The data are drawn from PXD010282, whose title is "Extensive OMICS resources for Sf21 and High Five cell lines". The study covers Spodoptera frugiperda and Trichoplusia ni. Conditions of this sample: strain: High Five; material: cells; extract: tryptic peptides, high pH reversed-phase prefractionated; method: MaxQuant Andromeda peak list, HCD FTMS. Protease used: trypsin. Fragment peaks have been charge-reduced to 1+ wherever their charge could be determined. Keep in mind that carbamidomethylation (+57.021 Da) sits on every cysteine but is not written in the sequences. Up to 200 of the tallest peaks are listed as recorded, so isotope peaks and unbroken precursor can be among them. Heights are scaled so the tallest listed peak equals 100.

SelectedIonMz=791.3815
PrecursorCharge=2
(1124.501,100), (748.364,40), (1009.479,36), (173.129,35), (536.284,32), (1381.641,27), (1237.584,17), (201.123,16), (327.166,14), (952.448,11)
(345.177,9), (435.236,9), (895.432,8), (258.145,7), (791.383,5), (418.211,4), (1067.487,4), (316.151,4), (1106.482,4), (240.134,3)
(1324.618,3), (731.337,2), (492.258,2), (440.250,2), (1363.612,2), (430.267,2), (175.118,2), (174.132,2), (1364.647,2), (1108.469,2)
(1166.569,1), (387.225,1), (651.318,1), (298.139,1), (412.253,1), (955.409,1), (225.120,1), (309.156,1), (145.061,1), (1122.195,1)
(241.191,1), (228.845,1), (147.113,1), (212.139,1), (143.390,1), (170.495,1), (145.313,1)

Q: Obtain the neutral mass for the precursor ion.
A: 1580.748 Da, i.e. (m/z − 1.00728) × 2.

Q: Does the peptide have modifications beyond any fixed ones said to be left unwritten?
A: Yes, this peptide has deamidation on N6.

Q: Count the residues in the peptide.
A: 15 residues in total.

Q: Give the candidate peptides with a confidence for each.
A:
#1 SIGSIN(+0.98)GGFPDTPYR (very strong, 99%)

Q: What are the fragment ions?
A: 175.118 [y1]; 435.236 [y3]; 536.284 [y4]; 748.364 [y6]; 895.432 [y7]; 952.448 [y8]; 1009.479 [y9]; 1124.501 [y10]; 1237.584 [y11]; 1324.618 [y12]; 1381.641 [y13]; 201.123 [b2]; 258.145 [b3]; 345.177 [b4]; 418.211 [y3-NH3]; 731.337 [y6-NH3]; 1106.482 [y10-H2O]; 240.134 [b3-H2O]; 327.166 [b4-H2O]; 440.250 [b5-H2O]; 173.129 [a2]; 791.383 [precursor(2+)]; 145.061 [int. GS]; 298.139 [int. SIN(+0.98)-H2O]; 316.151 [int. SIN(+0.98)]; 174.132 [a2+i]

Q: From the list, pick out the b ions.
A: b2, b3 and b4.

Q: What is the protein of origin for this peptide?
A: Protein bark beetle isoform X1 (LOC118265475, A0A9R0EH76, Spodoptera frugiperda), residues 2707 to 2721; number of other genes with the same peptide: 3.

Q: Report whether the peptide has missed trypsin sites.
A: None.

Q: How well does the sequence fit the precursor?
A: Taking 791.3808 as the calculated m/z, the error equals +0.9 ppm.